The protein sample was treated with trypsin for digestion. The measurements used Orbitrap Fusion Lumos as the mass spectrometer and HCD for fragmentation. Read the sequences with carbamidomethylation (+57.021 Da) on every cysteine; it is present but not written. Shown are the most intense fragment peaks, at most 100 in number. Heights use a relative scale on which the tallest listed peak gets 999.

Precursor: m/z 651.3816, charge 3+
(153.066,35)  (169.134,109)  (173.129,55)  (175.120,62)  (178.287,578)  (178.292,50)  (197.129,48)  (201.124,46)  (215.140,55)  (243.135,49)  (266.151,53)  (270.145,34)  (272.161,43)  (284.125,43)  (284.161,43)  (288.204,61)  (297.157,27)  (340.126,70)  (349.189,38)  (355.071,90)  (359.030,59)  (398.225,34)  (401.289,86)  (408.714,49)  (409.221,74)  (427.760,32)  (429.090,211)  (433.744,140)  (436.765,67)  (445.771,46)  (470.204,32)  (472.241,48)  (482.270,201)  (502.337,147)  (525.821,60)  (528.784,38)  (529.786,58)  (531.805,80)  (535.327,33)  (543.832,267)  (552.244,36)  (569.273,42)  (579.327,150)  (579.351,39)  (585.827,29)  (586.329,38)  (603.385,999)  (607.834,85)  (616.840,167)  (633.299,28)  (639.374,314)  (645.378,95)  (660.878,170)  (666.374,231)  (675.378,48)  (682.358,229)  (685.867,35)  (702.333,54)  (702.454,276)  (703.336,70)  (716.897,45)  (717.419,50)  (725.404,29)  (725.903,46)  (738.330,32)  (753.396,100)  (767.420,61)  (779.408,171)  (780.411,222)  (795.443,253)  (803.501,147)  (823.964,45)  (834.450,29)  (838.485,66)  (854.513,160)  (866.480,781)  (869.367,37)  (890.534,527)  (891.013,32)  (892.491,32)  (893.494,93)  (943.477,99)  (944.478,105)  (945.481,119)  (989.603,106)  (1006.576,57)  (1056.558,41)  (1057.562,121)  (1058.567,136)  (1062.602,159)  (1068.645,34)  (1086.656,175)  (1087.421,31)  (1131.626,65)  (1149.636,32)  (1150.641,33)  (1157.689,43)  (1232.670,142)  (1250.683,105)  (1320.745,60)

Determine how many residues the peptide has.
Its length is 18 residues.

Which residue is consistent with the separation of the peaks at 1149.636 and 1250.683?
The match is threonine (T): gap 101.047, residue mass 101.048.

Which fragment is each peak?
y1 +R at 175.120; y2 +I at 288.204; y3 +L at 401.289; y4 +T at 502.337; y5 +T at 603.385; y6 +V at 702.454; y7 +T at 803.501; y8 +S at 890.534; y8²⁺ at 445.771; y9 +V at 989.603; y10 +P at 1086.656; y10²⁺ at 543.832; y11 +A at 1157.689; y11²⁺ at 579.351; b6 at 682.358; b7 +I at 795.443; b8 +A at 866.480; b10 +PV at 1062.602; b11 +S at 1149.636; b12 +T at 1250.683; y8-H2O²⁺ at 436.765; y10-H2O at 1068.645; b11-H2O at 1131.626; b12-H2O at 1232.670; a8 at 838.485; parent-H2O³⁺ at 645.378; PV-CO internal at 169.134; TV-CO internal at 173.129; PV internal at 197.129; TV internal at 201.124; TL internal at 215.140; PVS-H2O internal at 266.151; PEG internal at 284.125; PVS internal at 284.161; PEGW internal at 470.204; PEGWV internal at 569.273; b11 13C at 1150.641

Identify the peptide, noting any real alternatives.
LPEGWVIAPVSTVTTLIR - 98%
Probably co-isolated: KDLSEELQILEAGLFSR, charge 3, m/z 650.02; its peaks: y3 at 409.221; y5 at 579.327; b6 at 702.333; y7 at 779.408; y8 at 892.491; b8 at 943.477; b9 at 1056.558